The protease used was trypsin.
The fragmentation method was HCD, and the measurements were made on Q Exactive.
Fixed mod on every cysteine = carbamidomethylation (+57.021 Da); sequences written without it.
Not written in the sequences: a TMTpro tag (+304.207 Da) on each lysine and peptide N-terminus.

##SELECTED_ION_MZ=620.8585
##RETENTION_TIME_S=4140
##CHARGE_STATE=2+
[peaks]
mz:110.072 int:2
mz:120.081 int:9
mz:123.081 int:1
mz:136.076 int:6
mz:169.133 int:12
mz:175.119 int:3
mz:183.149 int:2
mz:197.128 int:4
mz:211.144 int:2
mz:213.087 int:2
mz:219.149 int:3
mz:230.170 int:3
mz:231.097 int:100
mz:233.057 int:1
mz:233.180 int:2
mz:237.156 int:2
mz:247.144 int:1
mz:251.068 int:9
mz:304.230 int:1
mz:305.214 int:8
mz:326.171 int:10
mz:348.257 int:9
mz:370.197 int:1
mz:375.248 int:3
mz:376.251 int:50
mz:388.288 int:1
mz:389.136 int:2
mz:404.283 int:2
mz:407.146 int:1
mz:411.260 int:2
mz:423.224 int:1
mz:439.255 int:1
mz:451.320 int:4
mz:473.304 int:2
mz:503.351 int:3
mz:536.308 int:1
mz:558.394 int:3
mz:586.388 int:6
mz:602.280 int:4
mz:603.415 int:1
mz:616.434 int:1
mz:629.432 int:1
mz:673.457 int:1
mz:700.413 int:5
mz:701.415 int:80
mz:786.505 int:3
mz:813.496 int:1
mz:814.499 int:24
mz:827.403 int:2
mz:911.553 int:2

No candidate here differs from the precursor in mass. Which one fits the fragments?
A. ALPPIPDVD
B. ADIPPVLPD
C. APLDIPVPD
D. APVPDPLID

Option: C; peptide: APLDIPVPD.

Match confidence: firm, 99%
Explained peaks:
  231.097 y2
  376.251 b1
  473.304 b2
  586.388 b3
  701.415 b4
  814.499 b5
  911.553 b6
  213.087 y2-H2O
  348.257 a1
  558.394 a3
  786.505 a5
  169.133 int. PV-CO
  183.149 int. PL-CO
  197.128 int. PV
  211.144 int. PL
  326.171 int. PLD
  439.255 int. PLDI
  536.308 int. PLDIP
  305.214 whole tag